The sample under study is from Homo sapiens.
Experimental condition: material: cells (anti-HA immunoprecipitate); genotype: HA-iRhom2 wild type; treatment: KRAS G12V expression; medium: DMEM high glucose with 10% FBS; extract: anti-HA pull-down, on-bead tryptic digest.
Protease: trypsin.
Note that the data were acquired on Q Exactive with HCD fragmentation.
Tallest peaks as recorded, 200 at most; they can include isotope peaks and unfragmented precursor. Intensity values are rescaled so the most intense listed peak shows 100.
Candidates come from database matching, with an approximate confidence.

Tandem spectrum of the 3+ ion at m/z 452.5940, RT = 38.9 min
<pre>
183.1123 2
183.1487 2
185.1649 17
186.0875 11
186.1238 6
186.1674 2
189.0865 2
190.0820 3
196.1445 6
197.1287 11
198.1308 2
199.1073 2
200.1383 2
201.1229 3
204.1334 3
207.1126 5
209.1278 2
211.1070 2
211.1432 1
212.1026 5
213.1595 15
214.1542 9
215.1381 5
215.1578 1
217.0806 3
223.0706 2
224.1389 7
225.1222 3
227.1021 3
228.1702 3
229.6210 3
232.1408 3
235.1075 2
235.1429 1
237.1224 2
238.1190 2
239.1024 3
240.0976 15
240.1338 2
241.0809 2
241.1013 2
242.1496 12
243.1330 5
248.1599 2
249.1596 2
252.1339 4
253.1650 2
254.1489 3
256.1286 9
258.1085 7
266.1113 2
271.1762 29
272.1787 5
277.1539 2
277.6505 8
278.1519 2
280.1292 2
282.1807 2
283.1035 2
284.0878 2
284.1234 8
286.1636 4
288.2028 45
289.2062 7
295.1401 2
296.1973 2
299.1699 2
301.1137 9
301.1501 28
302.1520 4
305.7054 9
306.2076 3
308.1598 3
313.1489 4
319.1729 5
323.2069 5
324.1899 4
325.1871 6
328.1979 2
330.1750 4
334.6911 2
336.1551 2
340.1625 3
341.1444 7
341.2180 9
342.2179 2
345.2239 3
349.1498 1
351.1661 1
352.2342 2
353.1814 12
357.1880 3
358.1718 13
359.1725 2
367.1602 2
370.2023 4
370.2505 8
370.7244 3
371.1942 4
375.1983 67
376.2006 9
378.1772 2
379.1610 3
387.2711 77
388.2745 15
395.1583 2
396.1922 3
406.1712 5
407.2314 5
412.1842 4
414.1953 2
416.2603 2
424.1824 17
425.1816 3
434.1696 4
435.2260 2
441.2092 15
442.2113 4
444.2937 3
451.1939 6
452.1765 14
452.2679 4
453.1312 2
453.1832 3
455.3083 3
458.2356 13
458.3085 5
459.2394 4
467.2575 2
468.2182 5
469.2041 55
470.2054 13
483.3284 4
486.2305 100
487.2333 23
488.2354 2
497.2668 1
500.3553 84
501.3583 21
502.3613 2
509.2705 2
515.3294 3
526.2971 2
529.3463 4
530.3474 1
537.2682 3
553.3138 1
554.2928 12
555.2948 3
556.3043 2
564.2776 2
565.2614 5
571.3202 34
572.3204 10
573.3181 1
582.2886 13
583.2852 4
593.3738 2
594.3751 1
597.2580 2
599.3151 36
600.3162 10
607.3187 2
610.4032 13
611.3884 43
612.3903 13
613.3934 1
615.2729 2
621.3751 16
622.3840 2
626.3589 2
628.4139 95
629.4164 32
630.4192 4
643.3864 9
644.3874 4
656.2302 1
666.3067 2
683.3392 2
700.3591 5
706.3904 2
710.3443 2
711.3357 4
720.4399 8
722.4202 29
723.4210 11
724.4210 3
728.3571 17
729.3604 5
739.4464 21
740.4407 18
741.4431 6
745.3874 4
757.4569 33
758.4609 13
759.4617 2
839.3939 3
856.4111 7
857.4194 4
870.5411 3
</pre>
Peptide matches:
#1 (+57.02)-KDGQIEQLVLR: moderate
#2 K(+57.02)DGQIEQLVLR: very weak
The peaks do not settle the modification site.
Source protein: Inactive rhomboid protein 2 (RHBDF2, Q6PJF5)
Location: 479-489
Protein's organism: Homo sapiens
Neutral mass: 1354.760 Da
Fragment assignments (top candidate): 288.2028 y2 | 387.2711 y3 | 500.3553 y4 | 628.4139 y5 | 757.4569 y6 | 870.5411 y7 | 186.1238 b1 | 301.1501 b2 | 358.1718 b3 | 486.2305 b4 | 599.3151 b5 | 728.3571 b6 | 856.4111 b7 | 271.1762 y2-NH3 | 483.3284 y4-NH3 | 611.3884 y5-NH3 | 739.4464 y6-H2O | 284.1234 b2-NH3 | 340.1625 b3-H2O | 341.1444 b3-NH3 | 468.2182 b4-H2O | 469.2041 b4-NH3 | 235.1075 b4-NH3²⁺ | 582.2886 b5-NH3 | 710.3443 b6-H2O | 711.3357 b6-NH3 | 839.3939 b7-NH3 | 330.1750 a3 | 458.2356 a4 | 571.3202 a5 | 700.3591 a6 | 185.1649 int LV-CO | 186.0875 int GQ | 213.1595 int LV | 214.1542 int QI-CO | 215.1381 int IE-CO | 225.1222 int IE-H2O | 240.0976 int EQ-H2O | 242.1496 int QI | 243.1330 int IE | 258.1085 int EQ | 299.1699 int GQI | 301.1137 int DGQ | 341.2180 int QLV | 353.1814 int QIE-H2O | 371.1942 int QIE | 414.1953 int DGQI | 186.1674 int LV-CO isotope | 215.1578 int QI-CO isotope | 241.1013 int EQ-H2O isotope | 272.1787 y2-NH3 isotope | 289.2062 y2 isotope | 302.1520 b2 isotope | 342.2179 int QLV isotope | 359.1725 b3 isotope | 388.2745 y3 isotope | 459.2394 a4 isotope | 470.2054 b4-NH3 isotope | 487.2333 b4 isotope | 488.2354 b4 2nd isotope | 501.3583 y4 isotope | 502.3613 y4 2nd isotope | 572.3204 a5 isotope | 600.3162 b5 isotope | 612.3903 y5-NH3 isotope | 613.3934 y5-NH3 2nd isotope | 629.4164 y5 isotope | 630.4192 y5 2nd isotope | 729.3604 b6 isotope | 758.4609 y6 isotope | 759.4617 y6 2nd isotope | 857.4194 b7 isotope